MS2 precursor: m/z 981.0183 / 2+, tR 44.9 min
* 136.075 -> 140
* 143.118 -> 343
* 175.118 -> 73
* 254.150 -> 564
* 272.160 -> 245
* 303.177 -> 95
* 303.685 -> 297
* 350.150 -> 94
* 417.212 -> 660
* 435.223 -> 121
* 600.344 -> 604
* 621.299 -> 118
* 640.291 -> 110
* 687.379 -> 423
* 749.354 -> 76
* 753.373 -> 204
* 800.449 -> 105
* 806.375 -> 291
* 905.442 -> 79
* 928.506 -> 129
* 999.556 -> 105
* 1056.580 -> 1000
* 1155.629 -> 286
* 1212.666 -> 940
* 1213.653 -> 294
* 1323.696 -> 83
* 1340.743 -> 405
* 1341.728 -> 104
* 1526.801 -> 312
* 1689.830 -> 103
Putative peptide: [+57.0215]-LTYWQGVGAQLSPTVQR 75%
Measured neutral mass: 1960.022 Da
Interpreted peaks:
* 136.075 -> 140 <immonium Y>
* 143.118 -> 343 <a1>
* 175.118 -> 73 <y1>
* 254.150 -> 564 <b2-H2O>
* 272.160 -> 245 <b2>
* 303.177 -> 95 <y2>
* 303.685 -> 297 <unassigned>
* 350.150 -> 94 <internal YW>
* 417.212 -> 660 <b3-H2O>
* 435.223 -> 121 <b3>
* 600.344 -> 604 <y5>
* 621.299 -> 118 <b4>
* 640.291 -> 110 <unassigned>
* 687.379 -> 423 <y6>
* 749.354 -> 76 <b5>
* 753.373 -> 204 <unassigned>
* 800.449 -> 105 <y7>
* 806.375 -> 291 <b6>
* 905.442 -> 79 <b7>
* 928.506 -> 129 <y8>
* 999.556 -> 105 <y9>
* 1056.580 -> 1000 <y10>
* 1155.629 -> 286 <y11>
* 1212.666 -> 940 <y12>
* 1213.653 -> 294 <unassigned>
* 1323.696 -> 83 <y13-NH3>
* 1340.743 -> 405 <y13>
* 1341.728 -> 104 <unassigned>
* 1526.801 -> 312 <y14>
* 1689.830 -> 103 <unassigned>

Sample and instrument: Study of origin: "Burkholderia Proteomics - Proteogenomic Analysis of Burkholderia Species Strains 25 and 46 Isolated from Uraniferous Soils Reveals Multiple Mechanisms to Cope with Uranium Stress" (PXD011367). This sample is of Burkholderia sp. H5.7(2011) origin. Experimental condition: strain: SRS-46; genome: SAMN08567954; material: cells; treatment: untreated (no uranium); dose: 0 µM uranium; time: 1 day; medium: 4 M medium with 0.04% yeast extract. Digestion of the proteins employed trypsin. The instrument in this experiment was Q Exactive.